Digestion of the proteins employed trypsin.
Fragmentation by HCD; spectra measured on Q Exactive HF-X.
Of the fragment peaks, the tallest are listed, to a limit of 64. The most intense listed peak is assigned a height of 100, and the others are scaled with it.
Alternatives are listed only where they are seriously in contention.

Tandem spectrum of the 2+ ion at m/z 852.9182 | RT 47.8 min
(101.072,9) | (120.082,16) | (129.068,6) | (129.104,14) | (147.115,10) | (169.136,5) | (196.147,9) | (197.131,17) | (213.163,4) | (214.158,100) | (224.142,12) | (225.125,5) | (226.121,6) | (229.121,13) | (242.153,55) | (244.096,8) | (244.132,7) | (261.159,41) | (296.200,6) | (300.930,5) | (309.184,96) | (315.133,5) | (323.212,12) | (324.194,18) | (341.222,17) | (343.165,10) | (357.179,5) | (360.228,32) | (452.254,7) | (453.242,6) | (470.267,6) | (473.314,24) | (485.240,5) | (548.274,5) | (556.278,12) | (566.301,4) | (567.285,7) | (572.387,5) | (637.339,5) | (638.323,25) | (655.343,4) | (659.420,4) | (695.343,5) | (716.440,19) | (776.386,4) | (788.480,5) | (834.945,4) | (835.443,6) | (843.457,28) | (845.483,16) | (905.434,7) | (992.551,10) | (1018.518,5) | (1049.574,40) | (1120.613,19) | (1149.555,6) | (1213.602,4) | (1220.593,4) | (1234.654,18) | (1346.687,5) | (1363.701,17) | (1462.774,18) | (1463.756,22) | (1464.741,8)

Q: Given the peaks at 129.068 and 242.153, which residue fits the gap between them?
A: The distance between the peaks is 113.085, which fits the residue mass of leucine or isoleucine (L/I), 113.084.

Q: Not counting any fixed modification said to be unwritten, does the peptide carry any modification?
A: Yep: carbamidomethylation on the N-terminus.

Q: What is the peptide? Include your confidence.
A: (cam)-AIDQAMIELDGTENK, good

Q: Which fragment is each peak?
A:
ion	m/z
a2	214.158
b2	242.153
y2	261.159
y1-H2O	129.104
b2-H2O	224.142
b5	556.278
y1	147.115
a1	101.072
y8	905.434
y2-NH3	244.132
b1	129.068
y10	1149.555
y9	1018.518
b3	357.179
int DQA	315.133
y5	548.274
b4	485.240
y11	1220.593
y7	776.386

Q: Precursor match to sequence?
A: The calculated m/z is 852.9091, so the error is +10.7 ppm.

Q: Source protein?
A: Enolase (eno, A0AB35G0D6, Leuconostoc gelidum), residues 90 to 104; it is shared, with other genes numbering 1.